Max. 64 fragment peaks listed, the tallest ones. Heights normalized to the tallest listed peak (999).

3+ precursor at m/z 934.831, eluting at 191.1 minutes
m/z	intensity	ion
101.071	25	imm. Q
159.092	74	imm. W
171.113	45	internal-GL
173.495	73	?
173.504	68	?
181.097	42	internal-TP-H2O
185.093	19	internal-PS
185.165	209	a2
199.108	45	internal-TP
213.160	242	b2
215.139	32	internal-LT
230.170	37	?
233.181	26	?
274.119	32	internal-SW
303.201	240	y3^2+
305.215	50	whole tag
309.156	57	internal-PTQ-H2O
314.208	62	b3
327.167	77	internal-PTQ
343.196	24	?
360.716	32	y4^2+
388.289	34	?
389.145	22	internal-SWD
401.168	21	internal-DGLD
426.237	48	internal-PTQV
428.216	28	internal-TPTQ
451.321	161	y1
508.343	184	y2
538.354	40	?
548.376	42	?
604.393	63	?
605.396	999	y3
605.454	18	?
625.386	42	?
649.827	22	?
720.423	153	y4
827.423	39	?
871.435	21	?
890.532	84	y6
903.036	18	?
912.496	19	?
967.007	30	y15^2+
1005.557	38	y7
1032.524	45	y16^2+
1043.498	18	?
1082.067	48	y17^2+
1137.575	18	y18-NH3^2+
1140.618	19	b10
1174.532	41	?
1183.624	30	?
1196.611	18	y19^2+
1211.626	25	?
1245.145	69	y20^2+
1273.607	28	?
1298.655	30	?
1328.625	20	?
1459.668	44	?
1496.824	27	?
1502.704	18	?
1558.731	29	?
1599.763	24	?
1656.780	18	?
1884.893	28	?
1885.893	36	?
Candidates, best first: {"VLTPTQVMNRPSSISWDGLDPGK(+304.21)": "99%"}
Mods: a TMTpro tag on K23
Chemical formula: C117[13C]7H201N31[15N]2O38S
Calculated monoisotopic mass: 2801.4707 Da
Bond coverage: 13 of 22
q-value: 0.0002
From protein: Phosphatidylethanolamine-binding protein 1 (Pebp1, P70296)
Position in protein: 40-62
Taxon: Mus musculus
Observed mass: 2801.471 Da

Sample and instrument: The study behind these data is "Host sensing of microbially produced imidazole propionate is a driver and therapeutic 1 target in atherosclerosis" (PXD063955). This sample is of Mus musculus origin. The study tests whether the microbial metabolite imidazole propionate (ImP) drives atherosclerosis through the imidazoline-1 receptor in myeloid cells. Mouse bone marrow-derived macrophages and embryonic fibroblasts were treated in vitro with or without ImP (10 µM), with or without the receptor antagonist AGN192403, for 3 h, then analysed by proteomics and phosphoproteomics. enzyme=trypsin. Fragmentation by HCD; spectra measured on Orbitrap Fusion.